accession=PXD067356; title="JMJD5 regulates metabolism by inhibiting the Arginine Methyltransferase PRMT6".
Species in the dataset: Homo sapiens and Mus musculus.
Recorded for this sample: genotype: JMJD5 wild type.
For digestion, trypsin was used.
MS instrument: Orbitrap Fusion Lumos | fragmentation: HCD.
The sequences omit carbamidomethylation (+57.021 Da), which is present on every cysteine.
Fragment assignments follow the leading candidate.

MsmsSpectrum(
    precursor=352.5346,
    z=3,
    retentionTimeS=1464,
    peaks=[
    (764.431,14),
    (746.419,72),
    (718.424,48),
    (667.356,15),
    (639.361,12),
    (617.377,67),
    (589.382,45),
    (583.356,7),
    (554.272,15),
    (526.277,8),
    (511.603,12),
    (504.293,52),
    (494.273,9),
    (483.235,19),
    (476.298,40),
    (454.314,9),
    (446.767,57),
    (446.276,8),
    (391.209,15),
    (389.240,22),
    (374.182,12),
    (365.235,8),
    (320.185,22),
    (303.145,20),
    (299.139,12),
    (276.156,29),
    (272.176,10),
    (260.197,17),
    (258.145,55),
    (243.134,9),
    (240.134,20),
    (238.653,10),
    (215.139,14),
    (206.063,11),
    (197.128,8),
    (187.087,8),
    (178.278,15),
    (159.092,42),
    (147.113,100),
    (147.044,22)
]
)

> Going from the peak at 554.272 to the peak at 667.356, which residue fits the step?
Measured gap 113.084 versus residue mass 113.084: a match to leucine or isoleucine (L/I).

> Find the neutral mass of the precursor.
Using (m/z − 1.00728) × 3, the mass is 1054.582 Da.

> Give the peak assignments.
147.113 (y1 +K), 276.156 (y2 +E), 389.240 (y3 +L), 365.235 (y6++ +RAI), 446.767 (y7++ +Y), 483.235 (b3 +YYR), 554.272 (b4 +A), 667.356 (b5 +I), 258.145 (y2-H2O), 299.139 (a2), 526.277 (a4), 639.361 (a5), 391.209 (int(YRA)), 454.314 (int(RAIL)), 504.293 (int(YRAI))

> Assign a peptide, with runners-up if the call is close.
YYRAILEK, very strong